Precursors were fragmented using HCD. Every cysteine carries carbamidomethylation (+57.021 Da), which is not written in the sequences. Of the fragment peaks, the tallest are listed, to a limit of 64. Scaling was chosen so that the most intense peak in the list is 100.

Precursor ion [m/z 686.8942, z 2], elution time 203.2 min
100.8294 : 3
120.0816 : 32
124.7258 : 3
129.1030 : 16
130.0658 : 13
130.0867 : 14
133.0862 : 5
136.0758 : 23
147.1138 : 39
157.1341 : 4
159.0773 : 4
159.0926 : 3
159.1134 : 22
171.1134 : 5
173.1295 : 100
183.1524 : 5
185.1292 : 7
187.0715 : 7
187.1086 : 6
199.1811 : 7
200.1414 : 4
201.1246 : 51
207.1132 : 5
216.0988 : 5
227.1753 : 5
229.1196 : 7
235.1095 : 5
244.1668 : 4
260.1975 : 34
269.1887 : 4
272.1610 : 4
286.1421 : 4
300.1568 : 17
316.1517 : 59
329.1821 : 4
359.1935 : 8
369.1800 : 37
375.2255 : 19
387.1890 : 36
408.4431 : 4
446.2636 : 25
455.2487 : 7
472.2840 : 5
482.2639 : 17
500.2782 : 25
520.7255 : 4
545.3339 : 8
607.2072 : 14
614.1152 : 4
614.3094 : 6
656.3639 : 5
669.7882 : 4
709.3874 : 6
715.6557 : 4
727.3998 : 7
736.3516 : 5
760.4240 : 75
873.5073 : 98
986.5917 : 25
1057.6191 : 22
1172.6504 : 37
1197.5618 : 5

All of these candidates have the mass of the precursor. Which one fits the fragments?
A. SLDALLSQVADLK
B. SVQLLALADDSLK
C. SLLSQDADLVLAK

Best fit: A
Match counts for b and y ions: 14 for A, 3 for B and 3 for C.

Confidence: 0.99
Identified fragments: 173.13 (a2), 873.51 (y8), 760.42 (y7), 316.15 (b3), 201.12 (b2), 147.11 (y1), 1172.65 (y11), 369.18 (b4-18), 387.19 (b4), 260.20 (y2), 500.28 (b5), 986.59 (y9), 446.26 (y4), 1057.62 (y10), 375.23 (y3), 482.26 (b5-18), 300.16 (int(LDA)), 129.10 (y1-18), 130.09 (y1-17), 545.33 (y5), 359.19 (a4), 187.07 (int(DA)), 185.13 (int(AL)), 229.12 (int(LD)), 199.18 (int(LL-28)), 216.10 (int(SQ)), 171.11 (int(VA)), 656.36 (y6-17), 227.18 (int(LL)), 159.08 (int(DA-28)), 286.14 (int(VAD)), 157.13 (int(AL-28)), 329.18 (int(LSQ))